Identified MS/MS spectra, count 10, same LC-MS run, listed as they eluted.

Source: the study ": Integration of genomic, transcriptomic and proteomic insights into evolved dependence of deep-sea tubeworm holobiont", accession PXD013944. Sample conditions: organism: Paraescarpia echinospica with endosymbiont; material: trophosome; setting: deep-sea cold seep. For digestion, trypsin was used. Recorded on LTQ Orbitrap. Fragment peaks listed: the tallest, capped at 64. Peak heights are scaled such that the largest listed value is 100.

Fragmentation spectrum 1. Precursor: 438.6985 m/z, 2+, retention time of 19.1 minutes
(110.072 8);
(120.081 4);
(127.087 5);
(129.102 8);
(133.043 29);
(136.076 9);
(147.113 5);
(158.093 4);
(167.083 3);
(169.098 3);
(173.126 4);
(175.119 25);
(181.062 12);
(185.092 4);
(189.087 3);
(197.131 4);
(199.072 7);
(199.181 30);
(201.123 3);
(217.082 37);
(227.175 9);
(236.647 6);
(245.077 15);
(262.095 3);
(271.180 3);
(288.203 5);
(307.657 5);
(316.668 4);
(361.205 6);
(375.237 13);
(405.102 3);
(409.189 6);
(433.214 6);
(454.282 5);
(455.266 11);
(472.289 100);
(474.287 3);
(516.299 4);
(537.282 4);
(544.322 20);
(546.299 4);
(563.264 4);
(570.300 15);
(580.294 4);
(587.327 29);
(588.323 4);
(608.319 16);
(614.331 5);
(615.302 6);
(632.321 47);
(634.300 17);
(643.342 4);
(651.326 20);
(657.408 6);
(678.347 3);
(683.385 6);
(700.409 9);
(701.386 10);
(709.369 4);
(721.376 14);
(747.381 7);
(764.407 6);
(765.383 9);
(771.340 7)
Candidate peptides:
- DEC[+57.0215]PSIR [0.98]
Monoisotopic mass: 875.3807 Da; Mass error: +2.0 ppm; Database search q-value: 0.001
Fragment assignments: 133.043 [imm. C(cam)] | 158.093 [y(1)-NH3] | 167.083 [int(PS-H2O)] | 175.119 [y(1)] | 185.092 [int(PS)] | 201.123 [int(SI)] | 217.082 [a(2)] | 236.647 [y(4)++] | 245.077 [b(2)] | 271.180 [y(2)-NH3] | 288.203 [y(2)] | 307.657 [y(5)-H2O++] | 316.668 [y(5)++] | 375.237 [y(3)] | 405.102 [b(3)] | 454.282 [y(4)-H2O] | 455.266 [y(4)-NH3] | 472.289 [y(4)] | 615.302 [y(5)-NH3] | 632.321 [y(5)]

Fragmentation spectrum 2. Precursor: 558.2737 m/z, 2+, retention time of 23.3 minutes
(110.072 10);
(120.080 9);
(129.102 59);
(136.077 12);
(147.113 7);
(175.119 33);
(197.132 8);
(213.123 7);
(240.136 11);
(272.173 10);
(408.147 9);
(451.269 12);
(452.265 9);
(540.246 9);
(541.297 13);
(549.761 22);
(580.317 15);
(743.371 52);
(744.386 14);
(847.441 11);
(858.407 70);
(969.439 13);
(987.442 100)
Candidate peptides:
- KEDYELYR [0.99]
Monoisotopic mass: 1114.5295 Da; Mass error: +3.0 ppm; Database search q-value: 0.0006
Fragment assignments: 136.077 [imm. Y] | 175.119 [y(1)] | 240.136 [b(2)-H2O] | 451.269 [y(3)] | 549.761 [precursor-NH3++] | 580.317 [y(4)] | 743.371 [y(5)] | 858.407 [y(6)] | 969.439 [y(7)-H2O] | 987.442 [y(7)]

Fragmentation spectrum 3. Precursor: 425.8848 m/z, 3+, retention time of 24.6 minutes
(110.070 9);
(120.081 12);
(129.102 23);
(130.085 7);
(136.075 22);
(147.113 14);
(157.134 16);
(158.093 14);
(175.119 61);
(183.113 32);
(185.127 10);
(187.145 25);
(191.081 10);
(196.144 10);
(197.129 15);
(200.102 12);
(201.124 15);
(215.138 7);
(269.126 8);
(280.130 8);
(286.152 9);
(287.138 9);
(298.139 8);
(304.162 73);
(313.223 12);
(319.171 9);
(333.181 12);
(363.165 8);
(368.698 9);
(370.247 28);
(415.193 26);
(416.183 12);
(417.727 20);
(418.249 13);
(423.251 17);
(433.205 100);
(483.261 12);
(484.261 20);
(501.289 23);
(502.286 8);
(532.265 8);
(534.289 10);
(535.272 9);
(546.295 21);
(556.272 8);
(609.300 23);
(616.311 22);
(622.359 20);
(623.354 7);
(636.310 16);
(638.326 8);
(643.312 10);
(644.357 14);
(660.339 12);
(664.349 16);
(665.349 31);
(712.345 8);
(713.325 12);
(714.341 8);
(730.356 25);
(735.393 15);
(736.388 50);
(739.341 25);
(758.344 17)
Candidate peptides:
- KALGMDNIEER [0.99]
Monoisotopic mass: 1274.6289 Da; Mass error: +2.9 ppm; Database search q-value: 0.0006
Fragment assignments: 157.134 [int(AL-CO)] | 158.093 [y(1)-NH3] | 175.119 [y(1)] | 183.113 [b(2)-NH3] | 185.127 [int(AL)] | 286.152 [y(2)-H2O] | 287.138 [y(2)-NH3] | 304.162 [y(2)] | 313.223 [b(3)] | 370.247 [b(4)] | 415.193 [y(3)-H2O] | 416.183 [y(3)-NH3] | 433.205 [y(3)] | 484.261 [b(5)-NH3] | 501.289 [b(5)] | 546.295 [y(4)] | 616.311 [b(6)] | 638.326 [precursor++] | 643.312 [y(5)-NH3] | 660.339 [y(5)] | 712.345 [b(7)-H2O] | 713.325 [b(7)-NH3] | 730.356 [b(7)] | 758.344 [y(6)-NH3]

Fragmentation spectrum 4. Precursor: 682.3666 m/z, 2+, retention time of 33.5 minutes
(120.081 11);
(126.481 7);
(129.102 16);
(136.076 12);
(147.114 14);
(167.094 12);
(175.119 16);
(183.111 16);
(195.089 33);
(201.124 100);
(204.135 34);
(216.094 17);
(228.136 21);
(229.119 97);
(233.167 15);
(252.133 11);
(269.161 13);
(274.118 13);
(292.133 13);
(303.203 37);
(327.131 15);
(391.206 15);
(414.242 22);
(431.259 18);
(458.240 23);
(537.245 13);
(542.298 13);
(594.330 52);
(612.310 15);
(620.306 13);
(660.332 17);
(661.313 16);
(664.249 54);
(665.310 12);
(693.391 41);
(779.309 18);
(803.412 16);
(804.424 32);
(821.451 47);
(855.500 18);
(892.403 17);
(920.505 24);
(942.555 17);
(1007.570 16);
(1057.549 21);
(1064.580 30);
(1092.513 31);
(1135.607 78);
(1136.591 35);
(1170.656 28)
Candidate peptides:
- VEAGSVQVYQVGK [0.99]
Monoisotopic mass: 1362.7143 Da; Mass error: +3.2 ppm; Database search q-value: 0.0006
Fragment assignments: 129.102 [y(1)-H2O] | 136.076 [imm. Y] | 147.114 [y(1)] | 201.124 [a(2)] | 204.135 [y(2)] | 228.136 [int(VQ)] | 229.119 [b(2)] | 303.203 [y(3)] | 414.242 [y(4)-NH3] | 431.259 [y(4)] | 594.330 [y(5)] | 693.391 [y(6)] | 804.424 [y(7)-NH3] | 821.451 [y(7)] | 920.505 [y(8)] | 1007.570 [y(9)] | 1064.580 [y(10)] | 1135.607 [y(11)]

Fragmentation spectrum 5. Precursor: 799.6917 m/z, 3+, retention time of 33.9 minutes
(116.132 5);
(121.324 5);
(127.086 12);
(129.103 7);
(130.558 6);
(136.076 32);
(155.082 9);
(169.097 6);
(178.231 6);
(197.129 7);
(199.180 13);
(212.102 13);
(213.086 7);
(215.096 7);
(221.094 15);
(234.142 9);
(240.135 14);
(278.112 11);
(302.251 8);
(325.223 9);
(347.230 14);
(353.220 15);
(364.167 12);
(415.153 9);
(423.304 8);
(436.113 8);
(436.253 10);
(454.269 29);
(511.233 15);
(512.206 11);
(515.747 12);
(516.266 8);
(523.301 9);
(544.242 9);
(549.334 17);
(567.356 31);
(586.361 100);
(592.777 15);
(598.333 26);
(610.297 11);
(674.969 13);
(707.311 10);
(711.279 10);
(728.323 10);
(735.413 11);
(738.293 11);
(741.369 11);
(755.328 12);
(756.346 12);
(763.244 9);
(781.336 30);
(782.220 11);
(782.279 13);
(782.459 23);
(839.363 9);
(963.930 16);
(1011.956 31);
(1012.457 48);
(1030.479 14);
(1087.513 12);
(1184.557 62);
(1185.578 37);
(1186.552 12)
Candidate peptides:
- YGGPPPDSDAQQPGPGHEVFC[+57.0215]GK [0.90]
Monoisotopic mass: 2396.0492 Da; Mass error: +1.7 ppm; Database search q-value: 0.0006
Fragment assignments: 129.103 [y(1)-H2O] | 136.076 [imm. Y] | 212.102 [int(GGP)] | 221.094 [b(2)] | 278.112 [b(3)] | 364.167 [y(3)] | 511.233 [y(4)] | 515.747 [y(9)++] | 592.777 [y(11)++] | 610.297 [y(5)] | 756.346 [y(14)++] | 1011.956 [y(19)++] | 1012.457 [y(9)-H2O] | 1030.479 [y(9)] | 1087.513 [y(10)] | 1184.557 [y(11)]

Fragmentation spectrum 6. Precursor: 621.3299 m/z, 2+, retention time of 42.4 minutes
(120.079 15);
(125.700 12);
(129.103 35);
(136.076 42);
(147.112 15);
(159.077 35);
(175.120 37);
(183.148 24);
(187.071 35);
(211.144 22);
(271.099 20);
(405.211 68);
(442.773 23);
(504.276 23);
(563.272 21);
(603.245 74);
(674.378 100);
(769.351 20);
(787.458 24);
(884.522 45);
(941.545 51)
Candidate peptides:
- DANGPIGLVSGNK [0.99]
Monoisotopic mass: 1240.6412 Da; Mass error: +3.3 ppm; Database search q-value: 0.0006
Fragment assignments: 129.103 [y(1)-H2O] | 147.112 [y(1)] | 159.077 [a(2)] | 183.148 [int(PI-CO)] | 187.071 [b(2)] | 211.144 [int(PI)] | 405.211 [y(4)] | 504.276 [y(5)] | 674.378 [y(7)] | 787.458 [y(8)] | 884.522 [y(9)] | 941.545 [y(10)]

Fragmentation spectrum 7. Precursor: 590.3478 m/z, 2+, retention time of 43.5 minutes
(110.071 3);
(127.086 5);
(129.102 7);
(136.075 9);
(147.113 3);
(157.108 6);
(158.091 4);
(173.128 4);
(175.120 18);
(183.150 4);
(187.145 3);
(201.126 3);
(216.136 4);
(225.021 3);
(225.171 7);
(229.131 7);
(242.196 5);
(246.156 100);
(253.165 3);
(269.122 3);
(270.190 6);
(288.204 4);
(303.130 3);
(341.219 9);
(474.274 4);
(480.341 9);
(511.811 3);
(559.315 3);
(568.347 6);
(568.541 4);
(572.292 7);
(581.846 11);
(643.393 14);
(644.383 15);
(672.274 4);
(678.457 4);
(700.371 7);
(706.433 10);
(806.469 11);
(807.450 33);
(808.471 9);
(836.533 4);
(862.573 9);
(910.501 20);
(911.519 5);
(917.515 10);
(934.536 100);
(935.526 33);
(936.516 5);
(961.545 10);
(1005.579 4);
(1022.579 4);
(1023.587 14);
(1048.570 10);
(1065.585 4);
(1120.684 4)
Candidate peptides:
- RLPLPELDAR [0.99]
Monoisotopic mass: 1178.6772 Da; Mass error: +3.3 ppm; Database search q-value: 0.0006
Fragment assignments: 157.108 [y(1)-H2O] | 158.091 [y(1)-NH3] | 175.120 [y(1)] | 229.131 [y(2)-NH3] | 242.196 [a(2)] | 246.156 [y(2)] | 253.165 [b(2)-NH3] | 270.190 [b(2)] | 474.274 [y(4)] | 700.371 [y(6)] | 706.433 [b(6)] | 910.501 [y(8)] | 917.515 [b(8)-NH3] | 934.536 [b(8)] | 1005.579 [b(9)] | 1023.587 [y(9)]

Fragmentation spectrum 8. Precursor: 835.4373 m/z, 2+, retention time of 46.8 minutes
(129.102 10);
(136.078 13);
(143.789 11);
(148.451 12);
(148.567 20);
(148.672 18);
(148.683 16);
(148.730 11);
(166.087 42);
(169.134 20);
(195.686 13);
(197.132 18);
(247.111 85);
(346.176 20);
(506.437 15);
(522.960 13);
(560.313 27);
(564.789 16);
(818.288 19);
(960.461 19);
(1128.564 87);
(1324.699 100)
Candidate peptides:
- VM[+15.9949]VPVPAGVEDGQTVR [0.90]
Monoisotopic mass: 1668.8505 Da; Mass error: +5.7 ppm; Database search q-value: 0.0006
Fragment assignments: 247.111 [b(2)] | 346.176 [b(3)] | 560.313 [y(5)] | 564.789 [y(11)++] | 960.461 [y(9)] | 1128.564 [y(11)] | 1324.699 [y(13)]

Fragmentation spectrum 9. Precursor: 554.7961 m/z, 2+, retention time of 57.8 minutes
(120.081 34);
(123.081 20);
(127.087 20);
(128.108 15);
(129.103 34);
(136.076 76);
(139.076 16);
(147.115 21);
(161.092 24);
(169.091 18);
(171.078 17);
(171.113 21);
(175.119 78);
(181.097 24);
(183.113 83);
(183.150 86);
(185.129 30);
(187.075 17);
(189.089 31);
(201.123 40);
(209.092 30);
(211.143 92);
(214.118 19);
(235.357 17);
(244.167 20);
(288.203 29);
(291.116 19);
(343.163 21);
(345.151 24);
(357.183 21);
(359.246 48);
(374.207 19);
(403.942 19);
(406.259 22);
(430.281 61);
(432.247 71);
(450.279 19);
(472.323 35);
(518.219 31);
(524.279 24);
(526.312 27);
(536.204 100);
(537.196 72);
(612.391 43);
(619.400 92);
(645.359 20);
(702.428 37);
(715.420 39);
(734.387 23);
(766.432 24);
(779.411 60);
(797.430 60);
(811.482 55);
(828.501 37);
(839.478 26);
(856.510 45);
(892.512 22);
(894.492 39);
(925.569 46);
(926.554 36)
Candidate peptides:
- TSGPM[+15.9949]FLALR [0.99]
Monoisotopic mass: 1107.5747 Da; Mass error: +2.7 ppm; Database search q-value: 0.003
Fragment assignments: 120.081 [imm. F] | 161.092 [a(2)] | 171.078 [b(2)-H2O] | 175.119 [y(1)] | 189.089 [b(2)] | 288.203 [y(2)] | 343.163 [b(4)] | 359.246 [y(3)] | 432.247 [y(7)++] | 472.323 [y(4)] | 619.400 [y(5)] | 766.432 [y(6)] | 856.510 [y(8)-CH4SO]

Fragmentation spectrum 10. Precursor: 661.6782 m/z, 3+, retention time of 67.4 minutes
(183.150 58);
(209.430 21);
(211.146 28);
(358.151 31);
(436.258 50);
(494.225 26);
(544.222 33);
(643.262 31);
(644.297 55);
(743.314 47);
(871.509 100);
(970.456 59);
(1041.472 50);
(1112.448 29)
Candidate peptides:
- DSFGHAQLGGAAPIVANMVK [0.90]
Monoisotopic mass: 1982.0044 Da; Mass error: +4.2 ppm; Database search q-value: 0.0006
Fragment assignments: 183.150 [int(PI-CO)] | 211.146 [int(PI)] | 436.258 [y(8)++] | 544.222 [b(5)] | 743.314 [b(7)] | 871.509 [y(8)] | 970.456 [b(10)] | 1041.472 [b(11)]